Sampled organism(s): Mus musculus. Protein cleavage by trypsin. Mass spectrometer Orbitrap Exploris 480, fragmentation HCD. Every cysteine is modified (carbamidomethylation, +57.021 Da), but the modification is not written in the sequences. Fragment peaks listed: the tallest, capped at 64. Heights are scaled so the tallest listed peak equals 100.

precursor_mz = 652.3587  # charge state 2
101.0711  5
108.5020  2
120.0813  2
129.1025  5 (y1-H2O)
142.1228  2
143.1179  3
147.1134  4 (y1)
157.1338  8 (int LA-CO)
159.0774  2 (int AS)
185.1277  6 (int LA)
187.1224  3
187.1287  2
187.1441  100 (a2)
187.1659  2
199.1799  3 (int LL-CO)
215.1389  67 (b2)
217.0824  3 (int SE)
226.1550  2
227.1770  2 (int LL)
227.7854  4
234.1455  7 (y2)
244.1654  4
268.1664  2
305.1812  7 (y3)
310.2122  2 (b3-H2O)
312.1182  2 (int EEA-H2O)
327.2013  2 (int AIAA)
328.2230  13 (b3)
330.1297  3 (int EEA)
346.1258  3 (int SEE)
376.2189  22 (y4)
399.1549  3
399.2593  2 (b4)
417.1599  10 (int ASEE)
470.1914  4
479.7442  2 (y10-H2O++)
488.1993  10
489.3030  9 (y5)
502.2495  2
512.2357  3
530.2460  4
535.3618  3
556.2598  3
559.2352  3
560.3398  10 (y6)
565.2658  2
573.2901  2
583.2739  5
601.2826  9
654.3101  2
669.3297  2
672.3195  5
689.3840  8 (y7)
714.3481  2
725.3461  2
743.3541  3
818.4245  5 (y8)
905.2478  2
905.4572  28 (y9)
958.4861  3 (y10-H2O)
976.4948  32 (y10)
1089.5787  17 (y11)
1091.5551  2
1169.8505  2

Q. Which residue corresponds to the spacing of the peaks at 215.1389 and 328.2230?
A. The interval measures 113.0841 and matches leucine or isoleucine (L/I), residue mass 113.0841.

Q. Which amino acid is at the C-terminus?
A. It is lysine (K).

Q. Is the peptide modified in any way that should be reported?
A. No, there is none to report.

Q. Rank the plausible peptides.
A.
- TLLASEEAIAASK: 99%

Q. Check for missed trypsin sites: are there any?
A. No site was missed.

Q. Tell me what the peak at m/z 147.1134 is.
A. The peak at m/z 147.1134 is assigned to y1, which represents the last residue (K), charge 1+.

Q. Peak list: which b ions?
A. b2, b3 and b4.